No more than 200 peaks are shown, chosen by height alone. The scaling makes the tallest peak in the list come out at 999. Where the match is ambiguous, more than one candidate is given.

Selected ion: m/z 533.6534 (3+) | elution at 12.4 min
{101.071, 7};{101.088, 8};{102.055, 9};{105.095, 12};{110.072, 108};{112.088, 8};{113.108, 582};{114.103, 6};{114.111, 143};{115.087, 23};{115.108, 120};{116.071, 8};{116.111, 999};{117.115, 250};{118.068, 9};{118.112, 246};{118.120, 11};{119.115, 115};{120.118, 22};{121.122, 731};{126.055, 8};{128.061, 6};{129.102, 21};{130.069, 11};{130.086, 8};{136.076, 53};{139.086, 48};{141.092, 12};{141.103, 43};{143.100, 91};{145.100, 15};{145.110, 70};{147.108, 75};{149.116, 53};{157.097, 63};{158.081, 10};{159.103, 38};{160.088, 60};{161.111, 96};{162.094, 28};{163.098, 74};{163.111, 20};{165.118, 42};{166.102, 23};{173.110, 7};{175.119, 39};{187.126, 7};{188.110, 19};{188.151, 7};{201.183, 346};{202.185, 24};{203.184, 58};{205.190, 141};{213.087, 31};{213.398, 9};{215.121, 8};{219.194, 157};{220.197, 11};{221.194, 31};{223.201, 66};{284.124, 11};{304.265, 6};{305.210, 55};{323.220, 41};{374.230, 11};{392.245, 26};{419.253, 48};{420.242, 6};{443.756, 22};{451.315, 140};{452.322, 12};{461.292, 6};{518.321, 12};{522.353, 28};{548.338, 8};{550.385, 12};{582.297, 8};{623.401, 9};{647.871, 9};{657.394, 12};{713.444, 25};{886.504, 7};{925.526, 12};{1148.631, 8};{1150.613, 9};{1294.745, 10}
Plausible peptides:
#1 (+304.21)-NVRPDYVK(+304.21) [90%]
Modifications: an iTRAQ 8-plex tag on the N-terminus and an iTRAQ 8-plex tag on K8 | Chemical formula: C58[13C]14H119N19[15N]2O19 | Precursor error: -1.1 ppm | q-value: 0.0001 | Measured neutral mass: 1597.938 Da | Order not fixed by the main ion series: P4-D5
Annotation:
ion	m/z
Imm-R-NH3	112.088
tag reporter	113.108
tag reporter	114.103
tag reporter	114.111
tag reporter	115.108
tag reporter	116.111
tag reporter	117.115
tag reporter	118.112
tag reporter	118.120
tag reporter	119.115
tag reporter	120.118
tag reporter	121.122
Imm-Y	136.076
cleaved tag	305.210
b1	419.253
b5²⁺	443.756
y1	451.315
y1 13C	452.322
b2	518.321
y2	550.385
b3-NH3	657.394
y3	713.444
b5	886.504
y5	925.526
b7	1148.631

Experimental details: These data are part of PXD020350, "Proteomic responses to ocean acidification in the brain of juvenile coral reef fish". The biological material was derived from Acanthochromis polyacanthus. Experimental condition: material: whole brain; time: juvenile, 5 weeks old; extract: protein, tryptic peptides, SCX fractionated; mixed channels: control and elevated CO2 (short-term, long-term, inter-generational) for sensitive and tolerant parental phenotypes. The sample was digested using trypsin. Spectra were acquired on Q Exactive HF.